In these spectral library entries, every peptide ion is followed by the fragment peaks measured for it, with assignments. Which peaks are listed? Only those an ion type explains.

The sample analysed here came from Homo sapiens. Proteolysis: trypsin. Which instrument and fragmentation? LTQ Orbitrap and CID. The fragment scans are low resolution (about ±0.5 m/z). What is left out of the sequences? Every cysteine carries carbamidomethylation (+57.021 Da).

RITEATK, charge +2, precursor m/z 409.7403
129.1 25 a1 or y1-H2O
147.1 24 y1
230.2 12 y2-H2O
248.2 12 y2
270.3 5 b2
301.2 13 y3-H2O
319.2 40 y3
353.2 6 b3-H2O
371.4 13 b3
372.4 3 b3 M+1
472.3 9 a4
482.3 4 b4-H2O
483.3 9 b4-NH3
484.4 2 b4-NH3 M+1
500.3 100 b4
501.4 28 b4 M+1
549.4 6 y5
554.4 4 b5-NH3
571.3 76 b5
572.3 14 b5 M+1
644.4 19 y6-H2O or a6
654.3 43 b6-H2O
662.5 5 y6
663.5 2 y6 M+1
672.4 64 b6
673.4 20 b6 M+1
ID confidence: 99%

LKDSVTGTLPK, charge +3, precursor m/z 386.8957
129.1 13 y1-H2O
147.2 3 y1
244.2 10 y2
258.3 100 y5++
263.2 23 b5-H2O++
272.2 31 b5++
308.8 100 y6++
313.8 22 b6-H2O++
322.6 20 b6++
357.3 16 y3 or b3
458.3 20 y4
543.4 39 b5
544.4 12 b5 M+1
616.4 45 y6
617.4 15 y6 M+1
644.4 6 b6
645.4 3 b6 M+1
ID confidence: 99%